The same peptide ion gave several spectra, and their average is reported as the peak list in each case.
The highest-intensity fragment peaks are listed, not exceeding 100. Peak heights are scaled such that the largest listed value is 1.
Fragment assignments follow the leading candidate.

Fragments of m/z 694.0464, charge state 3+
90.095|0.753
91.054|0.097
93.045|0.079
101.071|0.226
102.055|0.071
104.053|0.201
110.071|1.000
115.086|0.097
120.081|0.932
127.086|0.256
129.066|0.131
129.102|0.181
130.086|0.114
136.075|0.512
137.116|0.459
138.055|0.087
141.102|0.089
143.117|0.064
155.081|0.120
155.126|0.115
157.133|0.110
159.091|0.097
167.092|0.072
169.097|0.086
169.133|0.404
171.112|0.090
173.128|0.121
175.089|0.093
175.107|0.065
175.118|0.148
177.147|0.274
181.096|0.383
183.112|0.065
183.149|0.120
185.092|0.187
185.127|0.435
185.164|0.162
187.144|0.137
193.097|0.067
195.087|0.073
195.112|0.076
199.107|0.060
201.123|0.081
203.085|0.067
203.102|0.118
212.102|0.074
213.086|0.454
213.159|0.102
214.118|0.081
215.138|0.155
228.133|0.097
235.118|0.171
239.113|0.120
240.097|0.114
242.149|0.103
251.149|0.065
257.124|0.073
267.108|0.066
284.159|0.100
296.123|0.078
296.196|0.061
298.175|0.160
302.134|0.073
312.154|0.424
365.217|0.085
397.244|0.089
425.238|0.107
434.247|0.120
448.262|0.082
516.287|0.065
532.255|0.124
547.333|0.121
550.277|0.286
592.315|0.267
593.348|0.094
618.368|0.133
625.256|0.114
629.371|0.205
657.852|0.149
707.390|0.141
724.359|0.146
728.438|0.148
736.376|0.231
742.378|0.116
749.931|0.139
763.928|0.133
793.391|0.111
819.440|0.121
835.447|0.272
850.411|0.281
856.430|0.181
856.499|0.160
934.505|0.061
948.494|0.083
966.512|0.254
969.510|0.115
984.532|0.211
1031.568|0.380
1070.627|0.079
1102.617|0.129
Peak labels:
101.07: a1
102.06: imm E
104.05: imm M
110.07: imm H
185.13: y1
239.11: b2-H2O
240.10: b2-NH3
257.12: b2
284.16: internal-SVP
296.20: internal-PVV
302.13: internal-TEA
516.29: y9++
550.28: y4
724.36: b7-H2O
736.38: y6
742.38: b7
835.45: y7
934.51: y8
948.49: b18++
1031.57: y9
Putative peptide: QQLTEAAPPLPVVSVPHMR[Label:13C(6)15N(4)]
P(correct): 90%
Modifications: a heavy SILAC label on R19 | Chemical formula: C86[13C]6H152N22[15N]4O26S | Intensity explained: 24% | Protein match: Anthranilate synthase component 1 (trpE, P00895) | Taxon: Escherichia coli | Order not shown by the fragments: L3-A7, P8-L10, S14-V15, P16-M18

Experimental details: The material is from Escherichia coli. Fragmentation | HCD.